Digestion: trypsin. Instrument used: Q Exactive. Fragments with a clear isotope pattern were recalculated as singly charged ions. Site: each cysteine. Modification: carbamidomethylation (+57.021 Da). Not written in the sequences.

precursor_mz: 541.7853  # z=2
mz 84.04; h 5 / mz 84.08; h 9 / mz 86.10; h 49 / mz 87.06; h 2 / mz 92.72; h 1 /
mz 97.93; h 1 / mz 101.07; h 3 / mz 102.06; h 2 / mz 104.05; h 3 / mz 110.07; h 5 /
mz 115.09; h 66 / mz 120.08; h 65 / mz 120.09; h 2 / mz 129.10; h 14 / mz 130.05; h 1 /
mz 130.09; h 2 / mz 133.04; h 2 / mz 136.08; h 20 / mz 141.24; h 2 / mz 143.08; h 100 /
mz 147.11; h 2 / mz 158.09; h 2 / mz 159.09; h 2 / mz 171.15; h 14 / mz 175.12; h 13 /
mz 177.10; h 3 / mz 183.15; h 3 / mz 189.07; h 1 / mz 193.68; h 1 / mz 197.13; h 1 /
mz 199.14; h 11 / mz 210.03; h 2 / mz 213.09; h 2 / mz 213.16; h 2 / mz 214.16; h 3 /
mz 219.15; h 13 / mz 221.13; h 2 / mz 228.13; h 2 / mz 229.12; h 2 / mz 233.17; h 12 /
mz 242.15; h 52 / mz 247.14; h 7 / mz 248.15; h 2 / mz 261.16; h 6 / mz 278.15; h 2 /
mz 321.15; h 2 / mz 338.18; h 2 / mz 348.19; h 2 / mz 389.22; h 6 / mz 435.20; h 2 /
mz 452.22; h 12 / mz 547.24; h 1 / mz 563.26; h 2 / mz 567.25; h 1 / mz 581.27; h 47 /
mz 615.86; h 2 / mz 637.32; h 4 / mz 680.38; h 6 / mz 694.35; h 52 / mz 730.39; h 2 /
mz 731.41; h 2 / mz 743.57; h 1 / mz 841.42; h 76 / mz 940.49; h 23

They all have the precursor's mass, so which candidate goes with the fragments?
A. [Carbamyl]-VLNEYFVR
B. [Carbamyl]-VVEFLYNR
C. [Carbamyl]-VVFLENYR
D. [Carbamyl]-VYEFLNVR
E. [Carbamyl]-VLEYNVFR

Final answer: C, [Carbamyl]-VVFLENYR. The b and y ion matches total 3 for A, 6 for B, 10 for C, 4 for D and 3 for E.

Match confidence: 0.90
Ions assigned: b1 = 143.08; y6 = 841.42; a1 = 115.09; imm. F = 120.08; b2 = 242.15; y5 = 694.35; imm. L/I = 86.10; y4 = 581.27; y7 = 940.49; imm. Y = 136.08; internal-VF-28 = 219.15; y1 = 175.12; y3 = 452.22; internal-FL-28 = 233.17; internal-VF = 247.14; b3 = 389.22; internal-FL = 261.16; imm. E-18 = 84.04; a2 = 214.16; y2 = 338.18; y4-18 = 563.26; y1-17 = 158.09; imm. E = 102.06; imm. N = 87.06; y2-17 = 321.15; y3-17 = 435.20